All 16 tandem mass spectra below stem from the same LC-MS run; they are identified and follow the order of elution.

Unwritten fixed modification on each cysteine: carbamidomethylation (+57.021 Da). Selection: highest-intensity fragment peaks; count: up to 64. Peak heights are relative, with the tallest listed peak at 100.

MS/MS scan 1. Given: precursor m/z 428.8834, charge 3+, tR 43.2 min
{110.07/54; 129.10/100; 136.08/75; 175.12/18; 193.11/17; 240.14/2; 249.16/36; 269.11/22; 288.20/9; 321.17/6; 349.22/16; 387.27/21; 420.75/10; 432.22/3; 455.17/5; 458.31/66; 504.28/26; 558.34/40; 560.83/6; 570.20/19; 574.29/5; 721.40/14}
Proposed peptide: HMADDEKAVIR 99%
Mods: none; Share of listed intensity explained: 41%; Bonds covered: 8 of 10; Source protein: Ribosome-binding ATPase YchF (ychF, Q88PX9); Organism: Pseudomonas putida
Peaks accounted for: 110.07 [imm. H] | 175.12 [y1] | 269.11 [b2] | 288.20 [y2] | 349.22 [y6-H2O²⁺] | 387.27 [y3] | 455.17 [b4] | 458.31 [y4] | 570.20 [b5] | 574.29 [y10²⁺]

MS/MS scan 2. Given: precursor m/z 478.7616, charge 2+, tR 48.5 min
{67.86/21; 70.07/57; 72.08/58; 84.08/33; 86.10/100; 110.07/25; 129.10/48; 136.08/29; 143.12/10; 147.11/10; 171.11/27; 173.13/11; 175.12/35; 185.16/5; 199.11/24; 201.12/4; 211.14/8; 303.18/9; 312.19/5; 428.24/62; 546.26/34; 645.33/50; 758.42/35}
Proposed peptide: TPLVQDGAR 99%
Mods: none; Share of listed intensity explained: 72%; Bonds covered: 6 of 8; Source protein: Uncharacterized protein (PP_5521, A0A140FW75); Organism: Pseudomonas putida
Peaks accounted for: 70.07 [imm. P] | 72.08 [imm. V] | 86.10 [imm. L/I] | 171.11 [a2] | 175.12 [y1] | 199.11 [b2] | 211.14 [int(PL)] | 303.18 [y3] | 312.19 [b3] | 428.24 [y8²⁺] | 546.26 [y5] | 645.33 [y6] | 758.42 [y7]

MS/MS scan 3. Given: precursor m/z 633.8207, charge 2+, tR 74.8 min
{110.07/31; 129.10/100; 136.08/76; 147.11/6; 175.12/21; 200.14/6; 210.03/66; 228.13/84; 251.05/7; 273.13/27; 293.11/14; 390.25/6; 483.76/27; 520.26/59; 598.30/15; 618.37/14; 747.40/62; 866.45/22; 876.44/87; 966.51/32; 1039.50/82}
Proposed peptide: AGVYEELDRSK 99%
Mods: none; Share of listed intensity explained: 71%; Bonds covered: 6 of 10; Source protein: Spermidine/putrescine ABC transporter-periplasmic subunit (spuD, Q88CJ9); Organism: Pseudomonas putida
Peaks accounted for: 129.10 [y1-H2O] | 136.08 [imm. Y] | 147.11 [y1] | 200.14 [a3] | 228.13 [b3] | 293.11 [int(YE)] | 390.25 [y3] | 520.26 [y8²⁺] | 598.30 [y10²⁺] | 747.40 [y6] | 876.44 [y7] | 1039.50 [y8]

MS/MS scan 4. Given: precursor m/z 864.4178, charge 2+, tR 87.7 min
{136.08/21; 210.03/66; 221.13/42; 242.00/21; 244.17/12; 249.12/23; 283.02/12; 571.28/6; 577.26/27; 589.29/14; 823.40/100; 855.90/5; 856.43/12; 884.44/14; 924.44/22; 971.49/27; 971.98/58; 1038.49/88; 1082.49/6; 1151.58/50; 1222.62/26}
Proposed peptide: TFEQAINTPHGEEVR 99%
Mods: none; Share of listed intensity explained: 62%; Bonds covered: 7 of 14; Source protein: Phosphoribosylformylglycinamidine synthase (purL, Q88P16); Organism: Pseudomonas putida
Peaks accounted for: 221.13 [a2] | 249.12 [b2] | 571.28 [y5-H2O] | 577.26 [b5] | 589.29 [y5] | 823.40 [y7] | 855.90 [precursor-NH3²⁺] | 924.44 [y8] | 1038.49 [y9] | 1151.58 [y10] | 1222.62 [y11]

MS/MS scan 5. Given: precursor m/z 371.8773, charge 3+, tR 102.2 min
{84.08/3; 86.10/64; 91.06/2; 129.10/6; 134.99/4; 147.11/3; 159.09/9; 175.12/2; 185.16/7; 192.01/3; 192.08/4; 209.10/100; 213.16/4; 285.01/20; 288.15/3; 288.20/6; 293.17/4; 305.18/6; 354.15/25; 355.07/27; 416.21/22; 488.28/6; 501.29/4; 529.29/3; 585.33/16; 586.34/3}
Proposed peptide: RMQLPAELR 99%
Mods: none; Share of listed intensity explained: 37%; Bonds covered: 6 of 8; Source protein: ATP-dependent protease ATPase subunit HslU (hslU, Q88D27); Organism: Pseudomonas putida
Peaks accounted for: 86.10 [imm. L/I] | 175.12 [y1] | 288.15 [b2] | 288.20 [y2] | 293.17 [y5²⁺] | 416.21 [b3] | 488.28 [y4] | 501.29 [a4] | 529.29 [b4] | 585.33 [y5]

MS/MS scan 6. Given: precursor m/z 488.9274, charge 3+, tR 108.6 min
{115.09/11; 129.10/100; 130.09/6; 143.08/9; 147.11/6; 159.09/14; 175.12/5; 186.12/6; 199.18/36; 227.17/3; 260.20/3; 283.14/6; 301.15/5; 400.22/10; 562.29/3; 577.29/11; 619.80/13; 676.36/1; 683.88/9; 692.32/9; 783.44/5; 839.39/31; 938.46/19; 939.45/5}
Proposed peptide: LIDGKVFDSSVER 99%
Mods: none; Share of listed intensity explained: 46%; Bonds covered: 7 of 12; Source protein: Peptidyl-prolyl cis-trans isomerase (fklB-II, Q88M60); Organism: Pseudomonas putida
Peaks accounted for: 175.12 [y1] | 186.12 [int(GK)] | 199.18 [a2] | 227.17 [b2] | 301.15 [int(DGK)] | 400.22 [int(DGKV)] | 562.29 [y10²⁺] | 577.29 [y5] | 619.80 [y11²⁺] | 692.32 [y6] | 839.39 [y7] | 938.46 [y8]

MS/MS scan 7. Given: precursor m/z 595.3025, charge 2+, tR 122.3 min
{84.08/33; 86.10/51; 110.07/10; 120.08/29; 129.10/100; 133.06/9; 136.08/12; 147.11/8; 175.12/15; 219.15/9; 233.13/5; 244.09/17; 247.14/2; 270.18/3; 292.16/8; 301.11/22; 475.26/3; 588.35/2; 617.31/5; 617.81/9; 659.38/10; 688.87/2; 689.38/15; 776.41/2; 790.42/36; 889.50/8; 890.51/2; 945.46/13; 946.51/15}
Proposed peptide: DQGVMALAASAR 99%
Mods: none; Share of listed intensity explained: 39%; Bonds covered: 7 of 11; Source protein: Acyl-CoA dehydrogenase (PP_0925, Q88PC5); Organism: Pseudomonas putida
Peaks accounted for: 86.10 [imm. L/I] | 175.12 [y1] | 244.09 [b2] | 301.11 [b3] | 475.26 [y5] | 588.35 [y6] | 659.38 [y7] | 790.42 [y8] | 889.50 [y9] | 946.51 [y10]

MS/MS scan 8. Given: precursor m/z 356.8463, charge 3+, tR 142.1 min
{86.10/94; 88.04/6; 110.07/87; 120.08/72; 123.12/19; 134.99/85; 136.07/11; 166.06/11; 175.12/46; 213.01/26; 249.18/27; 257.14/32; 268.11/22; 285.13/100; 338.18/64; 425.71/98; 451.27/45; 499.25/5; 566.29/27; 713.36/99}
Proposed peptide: AFHFDLYR 99%
Mods: none; Share of listed intensity explained: 81%; Bonds covered: 7 of 7; Source protein: tRNA threonylcarbamoyladenosine biosynthesis protein TsaE (tsaE, Q88DC9); Organism: Pseudomonas putida
Peaks accounted for: 86.10 [imm. L/I] | 88.04 [imm. D] | 110.07 [imm. H] | 120.08 [imm. F] | 136.07 [imm. Y] | 175.12 [y1] | 257.14 [int(FH-CO)] | 285.13 [int(FH)] | 338.18 [y2] | 425.71 [y6²⁺] | 451.27 [y3] | 499.25 [y7²⁺] | 566.29 [y4] | 713.36 [y5]

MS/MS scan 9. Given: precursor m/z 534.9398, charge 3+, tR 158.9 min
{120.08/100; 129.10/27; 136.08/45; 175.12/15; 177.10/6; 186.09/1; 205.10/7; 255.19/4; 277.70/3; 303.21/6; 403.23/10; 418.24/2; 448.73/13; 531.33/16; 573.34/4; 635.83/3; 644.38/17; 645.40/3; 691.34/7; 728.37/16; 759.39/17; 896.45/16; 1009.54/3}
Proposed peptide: FGQNFLHDAGIIDR 99%
Mods: none; Share of listed intensity explained: 69%; Bonds covered: 10 of 13; Source protein: Ribosomal RNA small subunit methyltransferase A (rsmA, Q88QT6); Organism: Pseudomonas putida
Peaks accounted for: 120.08 [imm. F] | 175.12 [y1] | 177.10 [a2] | 186.09 [int(GQ)] | 205.10 [b2] | 403.23 [y3] | 448.73 [y8²⁺] | 573.34 [y5] | 635.83 [y11²⁺] | 644.38 [y6] | 691.34 [y12-NH3²⁺] | 728.37 [y13²⁺] | 759.39 [y7] | 896.45 [y8] | 1009.54 [y9]

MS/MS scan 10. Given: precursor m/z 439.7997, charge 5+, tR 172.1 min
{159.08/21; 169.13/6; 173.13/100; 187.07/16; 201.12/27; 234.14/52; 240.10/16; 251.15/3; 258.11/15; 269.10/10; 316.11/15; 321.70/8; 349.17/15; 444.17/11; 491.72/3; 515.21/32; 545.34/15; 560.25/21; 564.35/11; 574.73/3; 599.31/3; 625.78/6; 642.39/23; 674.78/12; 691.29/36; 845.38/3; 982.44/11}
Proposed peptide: DAEQAVSLMMHHMDHIDSK 99%
Mods: none; Share of listed intensity explained: 84%; Bonds covered: 12 of 18; Source protein: Transcriptional regulator, GntR family (PP_4283, Q88F16); Organism: Pseudomonas putida
Peaks accounted for: 159.08 [a2] | 173.13 [int(SL-CO)] | 187.07 [b2] | 201.12 [int(SL)] | 234.14 [y2] | 240.10 [int(EQ-H2O)] | 251.15 [int(HI)] | 258.11 [int(EQ)] | 269.10 [int(MH)] | 316.11 [b3] | 349.17 [y3] | 444.17 [b4] | 491.72 [y8²⁺] | 515.21 [b5] | 560.25 [y9²⁺] | 599.31 [y5] | 625.78 [y10²⁺] | 691.29 [y11²⁺] | 845.38 [y7] | 982.44 [y8]

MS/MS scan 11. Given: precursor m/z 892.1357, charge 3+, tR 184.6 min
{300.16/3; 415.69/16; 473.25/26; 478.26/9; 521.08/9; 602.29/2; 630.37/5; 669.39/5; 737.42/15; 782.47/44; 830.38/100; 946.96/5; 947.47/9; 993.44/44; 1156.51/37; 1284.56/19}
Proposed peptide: LADIKQLPPTLSLQYYPMEPNSR 90%
Mods: none; Share of listed intensity explained: 88%; Bonds covered: 9 of 22; Source protein: Outer membrane protein OprG (oprG, Q88QI8); Organism: Pseudomonas putida
Peaks accounted for: 300.16 [b3] | 415.69 [y7²⁺] | 473.25 [y4] | 602.29 [y5] | 630.37 [b12-H2O²⁺] | 669.39 [b6] | 782.47 [b7] | 830.38 [y7] | 946.96 [y16²⁺] | 993.44 [y8] | 1156.51 [y9] | 1284.56 [y10]

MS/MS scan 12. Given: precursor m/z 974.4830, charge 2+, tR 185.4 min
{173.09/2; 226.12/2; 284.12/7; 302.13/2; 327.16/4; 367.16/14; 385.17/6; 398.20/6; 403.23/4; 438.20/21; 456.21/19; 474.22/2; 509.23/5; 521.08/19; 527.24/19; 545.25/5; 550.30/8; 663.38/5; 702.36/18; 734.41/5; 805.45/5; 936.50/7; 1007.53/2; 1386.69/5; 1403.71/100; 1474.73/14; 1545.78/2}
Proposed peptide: ETATAAPANNAMAALFANAK 99%
Mods: none; Share of listed intensity explained: 77%; Bonds covered: 11 of 19; Source protein: Transcriptional accessory protein (yhgF, Q88R88); Organism: Pseudomonas putida
Peaks accounted for: 173.09 [int(TA)] | 284.12 [b3-H2O] | 302.13 [b3] | 385.17 [b4-H2O] | 403.23 [y4] | 456.21 [b5-H2O] | 474.22 [b5] | 527.24 [b6-H2O] | 545.25 [b6] | 550.30 [y5] | 663.38 [y6] | 702.36 [y14²⁺] | 734.41 [y7] | 805.45 [y8] | 936.50 [y9] | 1007.53 [y10] | 1386.69 [y14-NH3] | 1403.71 [y14] | 1474.73 [y15] | 1545.78 [y16]

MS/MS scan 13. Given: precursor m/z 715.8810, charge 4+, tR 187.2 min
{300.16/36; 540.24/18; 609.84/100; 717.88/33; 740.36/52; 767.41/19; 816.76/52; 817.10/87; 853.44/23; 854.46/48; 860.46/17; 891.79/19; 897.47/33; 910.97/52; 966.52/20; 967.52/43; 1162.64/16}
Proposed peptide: AVELGVDDKITWVTDFRPIKECLR 90%
Mods: only the fixed ones; Share of listed intensity explained: 78%; Bonds covered: 9 of 23; Source protein: Mannosyltransferase (PP_1780, Q88LZ6); Organism: Pseudomonas putida
Peaks accounted for: 300.16 [b3] | 609.84 [y9²⁺] | 717.88 [y11²⁺] | 767.41 [y12²⁺] | 816.76 [y20³⁺] | 817.10 [y20³⁺ iso1] | 854.46 [y21³⁺] | 860.46 [y13²⁺] | 897.47 [y22³⁺] | 910.97 [y14²⁺] | 967.52 [y15²⁺]
Probable co-eluting peptide: TQGQEAGLPTPVIITVYSDR (3+, m/z 715.71): 540.24 [y4] | 740.36 [y6] | 853.44 [y7] | 966.52 [y8] | 1162.64 [y10]

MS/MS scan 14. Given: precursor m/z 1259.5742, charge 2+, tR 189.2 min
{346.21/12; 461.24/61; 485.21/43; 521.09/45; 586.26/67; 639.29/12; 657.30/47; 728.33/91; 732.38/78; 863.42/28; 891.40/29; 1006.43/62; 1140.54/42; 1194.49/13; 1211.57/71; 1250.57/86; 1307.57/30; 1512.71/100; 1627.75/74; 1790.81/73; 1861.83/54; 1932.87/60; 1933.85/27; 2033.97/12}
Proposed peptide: AFEHTAAYDGMIANYMGTIDQAK 99%
Mods: none; Share of listed intensity explained: 94%; Bonds covered: 13 of 22; Source protein: Bifunctional purine biosynthesis protein PurH (purH, Q88DK3); Organism: Pseudomonas putida
Peaks accounted for: 346.21 [y3] | 461.24 [y4] | 485.21 [b4] | 586.26 [b5] | 639.29 [b6-H2O] | 657.30 [b6] | 728.33 [b7] | 732.38 [y7] | 863.42 [y8] | 891.40 [b8] | 1006.43 [b9] | 1140.54 [y10] | 1194.49 [b11] | 1211.57 [y11] | 1250.57 [precursor-H2O²⁺] | 1307.57 [b12] | 1512.71 [y14] | 1627.75 [y15] | 1790.81 [y16] | 1861.83 [y17] | 1932.87 [y18] | 2033.97 [y19]

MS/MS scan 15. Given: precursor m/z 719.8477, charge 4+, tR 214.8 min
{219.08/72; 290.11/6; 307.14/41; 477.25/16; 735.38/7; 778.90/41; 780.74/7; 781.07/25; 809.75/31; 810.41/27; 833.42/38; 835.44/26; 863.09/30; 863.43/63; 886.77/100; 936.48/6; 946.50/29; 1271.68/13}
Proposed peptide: SMACSPEEIRDLLHYQIGALDGICK 90%
Mods: only the fixed ones; Share of listed intensity explained: 76%; Bonds covered: 8 of 24; Source protein: 5-oxoprolinase subunit A 2 (pxpA2, Q88E89); Organism: Pseudomonas putida
Peaks accounted for: 219.08 [b2] | 290.11 [b3] | 307.14 [y2] | 477.25 [y4] | 735.38 [y13-H2O²⁺] | 780.74 [y20³⁺] | 809.75 [y21³⁺] | 833.42 [y8] | 863.09 [y22³⁺] | 863.43 [y22³⁺ iso1] | 886.77 [y23³⁺] | 946.50 [y9]

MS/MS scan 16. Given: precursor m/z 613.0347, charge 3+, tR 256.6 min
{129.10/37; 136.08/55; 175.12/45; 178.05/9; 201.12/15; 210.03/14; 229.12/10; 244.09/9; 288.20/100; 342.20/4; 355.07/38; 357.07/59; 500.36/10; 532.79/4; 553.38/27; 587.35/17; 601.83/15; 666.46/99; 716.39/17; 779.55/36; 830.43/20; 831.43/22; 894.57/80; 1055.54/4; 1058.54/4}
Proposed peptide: RLIGLLIDLNEALDIR 99%
Mods: none; Share of listed intensity explained: 64%; Bonds covered: 9 of 15; Source protein: Uncharacterized protein (PP_1959, Q88LH3); Organism: Pseudomonas putida
Peaks accounted for: 175.12 [y1] | 201.12 [int(ID-CO)] | 229.12 [int(ID)] | 244.09 [int(NE)] | 288.20 [y2] | 342.20 [int(LID)] | 553.38 [b5] | 587.35 [y5] | 666.46 [b6] | 716.39 [y6] | 779.55 [b7] | 830.43 [y7] | 894.57 [b8] | 1058.54 [y9]

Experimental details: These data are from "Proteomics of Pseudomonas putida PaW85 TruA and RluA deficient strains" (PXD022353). Taxonomy: Pseudomonas putida KT2440. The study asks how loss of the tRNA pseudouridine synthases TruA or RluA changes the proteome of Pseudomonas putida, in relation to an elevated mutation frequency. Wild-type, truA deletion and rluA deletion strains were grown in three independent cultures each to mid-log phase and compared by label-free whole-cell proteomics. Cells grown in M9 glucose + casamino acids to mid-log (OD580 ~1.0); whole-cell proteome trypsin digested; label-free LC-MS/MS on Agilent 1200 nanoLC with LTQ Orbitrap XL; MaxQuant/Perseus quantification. Experimental condition: strain: PaW85 (KT2440 isogenic); material: whole cells; genotype: wild type; medium: M9 glucose + casamino acids; time: mid-log phase. Enzyme: trypsin. Which instrument? LTQ Orbitrap XL.